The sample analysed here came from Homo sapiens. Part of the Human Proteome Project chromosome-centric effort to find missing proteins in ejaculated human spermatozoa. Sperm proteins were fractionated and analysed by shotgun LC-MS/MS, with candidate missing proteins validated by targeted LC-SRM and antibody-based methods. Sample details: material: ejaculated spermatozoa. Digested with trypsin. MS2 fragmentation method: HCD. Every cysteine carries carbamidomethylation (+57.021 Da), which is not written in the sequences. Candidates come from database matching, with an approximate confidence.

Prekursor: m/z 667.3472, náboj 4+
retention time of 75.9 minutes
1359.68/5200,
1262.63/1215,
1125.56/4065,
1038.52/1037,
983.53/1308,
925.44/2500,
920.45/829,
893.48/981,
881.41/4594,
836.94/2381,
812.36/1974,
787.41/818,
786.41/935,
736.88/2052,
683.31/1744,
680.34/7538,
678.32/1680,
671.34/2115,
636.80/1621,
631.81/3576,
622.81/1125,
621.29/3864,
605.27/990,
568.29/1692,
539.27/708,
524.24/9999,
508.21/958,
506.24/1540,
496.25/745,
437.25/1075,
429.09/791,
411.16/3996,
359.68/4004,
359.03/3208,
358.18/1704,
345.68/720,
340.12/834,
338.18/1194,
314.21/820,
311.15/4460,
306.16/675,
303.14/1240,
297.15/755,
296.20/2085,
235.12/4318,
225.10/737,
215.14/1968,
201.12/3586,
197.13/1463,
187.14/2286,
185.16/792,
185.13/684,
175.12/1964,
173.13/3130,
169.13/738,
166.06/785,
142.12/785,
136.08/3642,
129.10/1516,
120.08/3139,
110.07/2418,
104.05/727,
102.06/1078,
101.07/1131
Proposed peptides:
#1 DSHALPPYITVLPHSLLEDMVYR	almost certain
Chemical formula: C122H188N30O35S
Theoretical neutral mass: 2665.3574 Da
Backbone bonds with an ion: 20 of 22
Protein: Fibrous sheath-interacting protein 2 (FSIP2, Q5CZC0)
Position in protein: 5102-5124
Protein's organism: Homo sapiens
Observed mass: 2665.360 Da
Interpreted peaks: y1 +R = 175.12; y2 +Y = 338.18; y3 +V = 437.25; y4 +M = 568.29; y5 +D = 683.31; y6 +E = 812.36; y7 +L = 925.44; y8 +L = 1038.52; y9 +S = 1125.56; y10²⁺ +H = 631.81; y11 +P = 1359.68; y11²⁺ = 680.34; y12²⁺ +L = 736.88; y13²⁺ +V = 786.41; y14²⁺ +T = 836.94; y15²⁺ +I = 893.48; b3 +DSH = 340.12; b4 +A = 411.16; b5 +L = 524.24; b6 +P = 621.29; b6²⁺ = 311.15; b7²⁺ +P = 359.68; b8 +Y = 881.41; y10-H2O²⁺ = 622.81; y11-H2O²⁺ = 671.34; b5-H2O = 506.24; b10-H2O²⁺ = 539.27; a5 = 496.25; internal TV-CO = 173.13; internal AL = 185.13; internal IT-CO = 187.14; internal IT-H2O = 197.13; internal TV = 201.12; internal IT = 215.14; internal SH = 225.10; internal PH = 235.12; internal ITV-H2O = 296.20; internal ITV = 314.21; internal PPY = 358.18; Imm-E = 102.06; Imm-M = 104.05; Imm-H = 110.07; Imm-Y = 136.08